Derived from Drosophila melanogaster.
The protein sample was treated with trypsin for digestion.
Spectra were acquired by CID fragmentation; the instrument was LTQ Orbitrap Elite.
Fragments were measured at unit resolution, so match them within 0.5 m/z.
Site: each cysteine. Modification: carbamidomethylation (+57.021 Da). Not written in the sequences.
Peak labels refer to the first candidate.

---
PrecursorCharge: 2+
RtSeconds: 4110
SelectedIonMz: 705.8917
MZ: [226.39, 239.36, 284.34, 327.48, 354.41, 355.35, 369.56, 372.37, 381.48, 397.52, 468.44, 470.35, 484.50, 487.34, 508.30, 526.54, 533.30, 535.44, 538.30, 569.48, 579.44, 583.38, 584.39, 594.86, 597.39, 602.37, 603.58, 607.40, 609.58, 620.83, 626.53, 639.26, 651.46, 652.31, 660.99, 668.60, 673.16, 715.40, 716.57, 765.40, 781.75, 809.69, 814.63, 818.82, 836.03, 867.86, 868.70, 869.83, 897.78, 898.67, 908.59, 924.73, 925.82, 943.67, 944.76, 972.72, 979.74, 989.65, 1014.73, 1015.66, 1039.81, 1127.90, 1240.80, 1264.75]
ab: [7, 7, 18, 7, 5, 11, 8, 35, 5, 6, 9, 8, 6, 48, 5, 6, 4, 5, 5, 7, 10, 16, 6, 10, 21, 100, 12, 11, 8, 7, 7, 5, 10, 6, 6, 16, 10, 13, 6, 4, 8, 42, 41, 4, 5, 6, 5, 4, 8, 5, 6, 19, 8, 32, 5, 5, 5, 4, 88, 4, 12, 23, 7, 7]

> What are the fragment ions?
[(284.34, "b3"), (354.41, "y3-H2O"), (355.35, "y3-NH3"), (369.56, "a4"), (372.37, "y3"), (397.52, "b4"), (468.44, "b5"), (470.35, "y4-NH3"), (487.34, "y4"), (569.48, "a6"), (579.44, "b6-H2O"), (597.39, "b6"), (602.37, "y5"), (668.60, "a7 or y12-H2O++"), (715.40, "y6"), (716.57, "y6 isotope"), (781.75, "a8"), (809.69, "b8"), (814.63, "y7"), (924.73, "b9"), (925.82, "b9 isotope"), (943.67, "y8"), (944.76, "y8 isotope"), (1014.73, "y9"), (1015.66, "y9 isotope"), (1039.81, "b10"), (1127.90, "y10"), (1240.80, "y11"), (1264.75, "b12")]

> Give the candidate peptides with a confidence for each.
GILIAEVLDDPQK
Confidence: 0.99

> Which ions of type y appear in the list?
y3, y4, y5, y6, y7, y8, y9, y10 and y11.